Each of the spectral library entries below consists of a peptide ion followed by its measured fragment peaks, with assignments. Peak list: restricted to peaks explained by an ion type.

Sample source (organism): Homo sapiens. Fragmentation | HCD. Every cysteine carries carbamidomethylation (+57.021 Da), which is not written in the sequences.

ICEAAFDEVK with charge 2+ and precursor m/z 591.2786
84.08  4 immonium K-NH3
86.10  100 immonium L/I
102.06  6 immonium E
120.08  5 immonium F
129.10  9 y1-H2O
130.09  6 y1-NH3
133.04  6 immonium C(cam)
147.11  9 y1
246.13  9 a2
246.18  10 y2
262.08  5 CE-CO internal
274.12  24 b2
290.08  13 CE internal
357.21  5 y3-H2O
361.12  10 CEA internal
375.22  4 y3
403.16  6 b3
490.25  6 y4
525.73  5 y9-H2O++
534.73  10 y9++
637.32  10 y5
708.36  11 y6
779.39  24 y7
908.43  29 y8
1068.46  13 y9
How sure: 99%

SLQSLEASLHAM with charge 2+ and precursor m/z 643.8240
101.07  48 immonium Q
110.07  25 immonium H
150.06  5 y1
173.13  100 a2
198.09  12 QS-H2O internal
201.12  34 b2
209.10  12 HA internal
216.10  13 QS internal
221.10  5 y2
243.13  5 LE internal
251.15  7 LH internal
311.17  7 b3-H2O
312.16  5 b3-NH3
329.18  11 b3
358.15  36 y3
398.20  12 b4-H2O
409.22  11 ASLH internal
416.21  9 b4
471.24  8 y4
534.76  20 y10-H2O++
558.27  14 y5
629.31  20 y6
740.34  6 y7-H2O
758.35  26 y7
871.44  10 y8
958.46  27 y9
1069.50  11 y10-NH3
How sure: 99%

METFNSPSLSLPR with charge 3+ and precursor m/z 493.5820
120.08  28 immonium F
175.12  24 y1
233.10  24 a2
255.14  19 y2-NH3
261.09  23 b2
272.17  27 y2
362.14  13 b3
385.26  11 y3
472.29  100 y4
585.37  44 y5
672.40  62 y6
751.45  16 y7-H2O
769.46  34 y7
How sure: 99%

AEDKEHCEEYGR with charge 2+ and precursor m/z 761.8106
110.07  8 immonium H
173.09  12 a2
175.12  17 y1
201.09  15 b2
232.14  17 y2
244.13  42 DK internal
258.14  4 KE internal
316.11  14 b3
355.16  4 EDK-H2O internal
373.17  4 EDK internal
395.20  36 y3
444.21  19 b4
475.69  14 y7++
524.25  22 y4
555.24  22 b5-H2O
573.25  35 b5
604.26  67 y9++
652.77  4 y10-H2O++
653.28  24 y5
661.77  63 y10++
682.31  12 a6
710.31  16 b6
717.29  10 y11-H2O++
752.81  22 precursor-H2O++
753.31  33 precursor-H2O++ isotope
813.32  64 y6
950.38  100 y7
1061.40  8 y8-H2O
1079.42  58 y8
1128.42  10 b9
1129.42  10 b9 isotope
How sure: 90%

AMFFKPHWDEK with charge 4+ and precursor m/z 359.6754
104.05  44 immonium M
110.07  9 immonium H
120.08  100 immonium F
129.10  97 y1-H2O
130.09  14 y1-NH3
147.11  19 y1
159.09  38 immonium W
175.09  15 a2
235.12  19 PH internal
258.14  26 y2-H2O
276.16  13 y2
324.14  5 HW internal
391.18  6 y3
406.19  8 y6++
470.24  7 y7++
536.22  13 PHWD internal
543.77  6 y8++
544.27  6 y8++ isotope
577.26  16 y4
617.30  10 y9++
714.32  8 y5
793.36  5 y6-H2O
811.37  50 y6
939.46  5 y7
How sure: 99%